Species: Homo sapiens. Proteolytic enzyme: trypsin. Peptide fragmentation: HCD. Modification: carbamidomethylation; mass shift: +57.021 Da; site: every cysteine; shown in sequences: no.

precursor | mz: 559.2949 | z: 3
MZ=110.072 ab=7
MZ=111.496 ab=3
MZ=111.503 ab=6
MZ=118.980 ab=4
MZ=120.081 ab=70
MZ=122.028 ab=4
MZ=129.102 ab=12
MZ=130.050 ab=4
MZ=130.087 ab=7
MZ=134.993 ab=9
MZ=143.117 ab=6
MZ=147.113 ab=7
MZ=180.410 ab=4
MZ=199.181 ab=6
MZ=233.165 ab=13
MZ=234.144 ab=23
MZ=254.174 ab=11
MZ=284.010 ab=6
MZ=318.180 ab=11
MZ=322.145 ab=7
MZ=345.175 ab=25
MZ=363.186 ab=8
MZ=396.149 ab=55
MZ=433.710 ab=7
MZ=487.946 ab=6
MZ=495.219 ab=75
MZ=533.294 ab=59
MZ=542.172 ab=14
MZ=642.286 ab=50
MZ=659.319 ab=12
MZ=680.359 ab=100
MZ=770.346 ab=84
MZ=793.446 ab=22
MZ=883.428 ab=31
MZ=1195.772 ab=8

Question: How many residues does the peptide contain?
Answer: Length: 14 residues.

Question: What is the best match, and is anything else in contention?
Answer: {"[Acetyl]-SEHVFQILFGIESK": "99%"}

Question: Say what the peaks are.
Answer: imm. H at 110.072 | imm. F at 120.081 | y1-H2O at 129.102 | b1 at 130.050 | y1-NH3 at 130.087 | y1 at 147.113 | y2 at 234.144 | internal LFG at 318.180 | y3-H2O at 345.175 | y3 at 363.186 | b3 at 396.149 | b7-NH3 2+ at 433.710 | b4 at 495.219 | y5 at 533.294 | b5 at 642.286 | y6 at 680.359 | b6 at 770.346 | y7 at 793.446 | b7 at 883.428

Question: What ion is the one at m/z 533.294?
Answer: m/z 533.294 is y5: the last 5 residues (GIESK), charge 1+.

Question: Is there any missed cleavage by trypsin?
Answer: Zero missed sites.

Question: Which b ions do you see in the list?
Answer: b1, b3, b4, b5, b6 and b7.